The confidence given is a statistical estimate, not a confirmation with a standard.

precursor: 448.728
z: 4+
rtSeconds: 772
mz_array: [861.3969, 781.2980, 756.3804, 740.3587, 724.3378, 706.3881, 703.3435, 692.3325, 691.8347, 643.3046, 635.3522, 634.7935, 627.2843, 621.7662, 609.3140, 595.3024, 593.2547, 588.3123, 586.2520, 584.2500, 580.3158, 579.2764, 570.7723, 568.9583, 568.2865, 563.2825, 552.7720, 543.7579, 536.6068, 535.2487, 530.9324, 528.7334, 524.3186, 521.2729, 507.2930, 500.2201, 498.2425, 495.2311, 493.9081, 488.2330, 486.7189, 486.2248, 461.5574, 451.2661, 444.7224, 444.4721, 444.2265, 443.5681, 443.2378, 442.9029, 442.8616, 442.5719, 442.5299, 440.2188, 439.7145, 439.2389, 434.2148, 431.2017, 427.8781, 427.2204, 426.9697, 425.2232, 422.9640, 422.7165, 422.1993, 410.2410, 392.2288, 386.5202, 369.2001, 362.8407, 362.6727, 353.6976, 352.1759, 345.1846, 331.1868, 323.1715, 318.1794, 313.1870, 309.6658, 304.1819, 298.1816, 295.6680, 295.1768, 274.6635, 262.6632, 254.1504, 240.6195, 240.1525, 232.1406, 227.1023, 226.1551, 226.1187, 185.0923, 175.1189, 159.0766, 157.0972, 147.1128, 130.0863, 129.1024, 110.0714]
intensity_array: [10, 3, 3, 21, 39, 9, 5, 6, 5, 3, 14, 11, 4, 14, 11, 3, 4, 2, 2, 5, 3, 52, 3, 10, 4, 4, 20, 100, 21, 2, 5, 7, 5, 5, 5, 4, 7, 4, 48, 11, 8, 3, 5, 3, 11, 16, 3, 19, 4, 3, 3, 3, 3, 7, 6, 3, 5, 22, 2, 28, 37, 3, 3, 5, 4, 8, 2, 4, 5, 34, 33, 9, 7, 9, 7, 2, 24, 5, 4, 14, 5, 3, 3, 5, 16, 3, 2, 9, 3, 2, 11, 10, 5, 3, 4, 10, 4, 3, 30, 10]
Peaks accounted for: 175.12: y1 +R; 232.14: y2 +G; 369.20: y3 +H; 498.24: y4 +E; 627.28: y5 +E; 724.34: y6 +P; 362.67: y6++; 861.40: y7 +H; 431.20: y7++; 495.23: y8++ +Q; 543.76: y9++ +P; 362.84: y9+++; 579.28: y10++ +A; 386.52: y10+++; 643.30: y11++ +Q; 691.83: y12++ +P; 461.56: y12+++; 740.36: y13++ +P; 493.91: y13+++; 536.61: y14+++ +K; 568.96: y15+++ +P; 426.97: y15++++; 185.09: b2 +SP; 313.19: b3 +K; 157.10: b3++; 410.24: b4 +P; 507.29: b5 +P; 254.15: b5++; 635.35: b6 +Q; 318.18: b6++; 706.39: b7 +A; 353.70: b7++; 352.18: y3-NH3; 240.62: y4-H2O++; 422.20: y7-H2O++; 486.22: y8-H2O++; 486.72: y8-NH3++; 535.25: y9-NH3++; 634.79: y11-NH3++; 295.18: b3-H2O; 392.23: b4-H2O; 309.67: b6-NH3++; 345.18: b7-NH3++; 703.34: b13-H2O++; 444.23: precursor-H2O++++; 444.47: precursor-NH3++++; 226.12: internal-PQ; 226.16: internal-PK; 227.10: internal-PE; 323.17: internal-PPQ; 434.21: internal-APQH; 451.27: internal-KPPQ; 110.07: imm. H; 427.22: y15++++ isotope; 444.72: precursor-NH3++++ isotope; 692.33: y12++ isotope
Hits:
#1 SPKPPQAPQHPEEHGR (confident, 99%)
Modifications: none | Theoretical neutral mass: 1790.8812 Da | Bond coverage: 15 of 15 | Precursor neutral mass: 1790.883 Da | Order taken from the database: none

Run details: Recorded for this sample: run type: standard. These are HCD spectra. Material: synthetic peptides.